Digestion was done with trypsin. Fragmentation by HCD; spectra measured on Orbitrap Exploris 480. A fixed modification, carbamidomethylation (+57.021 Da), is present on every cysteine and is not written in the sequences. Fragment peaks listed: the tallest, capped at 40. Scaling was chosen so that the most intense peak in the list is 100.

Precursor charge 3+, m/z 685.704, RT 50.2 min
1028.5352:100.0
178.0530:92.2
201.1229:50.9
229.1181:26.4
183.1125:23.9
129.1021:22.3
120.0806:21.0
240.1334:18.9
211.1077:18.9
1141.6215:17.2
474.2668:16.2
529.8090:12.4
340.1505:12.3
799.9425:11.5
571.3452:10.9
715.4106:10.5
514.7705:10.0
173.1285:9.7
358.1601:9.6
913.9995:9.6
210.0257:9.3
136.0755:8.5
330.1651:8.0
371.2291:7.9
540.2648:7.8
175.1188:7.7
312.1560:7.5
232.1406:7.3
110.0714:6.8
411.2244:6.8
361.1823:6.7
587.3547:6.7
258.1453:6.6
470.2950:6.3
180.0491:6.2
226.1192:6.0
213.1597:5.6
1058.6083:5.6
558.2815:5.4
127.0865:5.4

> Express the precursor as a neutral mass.
In daltons, 2054.090, from (m/z − 1.00728) × 3.

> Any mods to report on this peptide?
Nope.

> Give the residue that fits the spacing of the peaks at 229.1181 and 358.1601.
The distance between the peaks is 129.0420, which fits the residue mass of glutamate (E), 129.0426.

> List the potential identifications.
1. EVEVTVEKIPTDQILEGR (0.99)

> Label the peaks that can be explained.
  175.1188 y1+
  201.1229 a2+
  211.1077 b2-H2O+
  229.1181 b2+
  232.1406 y2+
  240.1334 internal-EK-H2O
  258.1453 internal-EK
  330.1651 a3+
  340.1505 b3-H2O+
  358.1601 b3+
  361.1823 y3+
  371.2291 internal-EKI
  470.2950 internal-VEKI
  474.2668 y4+
  514.7705 y9++
  540.2648 b5-H2O+
  558.2815 b5+
  587.3547 y5+
  715.4106 y6+
  799.9425 y14++
  913.9995 y16++
  1028.5352 y9+
  1141.6215 y10+

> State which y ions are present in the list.
y1, y2, y3, y4, y5, y6, y9, y10, y14 and y16.

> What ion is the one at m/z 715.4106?
The annotation at m/z 715.4106 is y6+, which stands for the last 6 residues (QILEGR), charge 1+.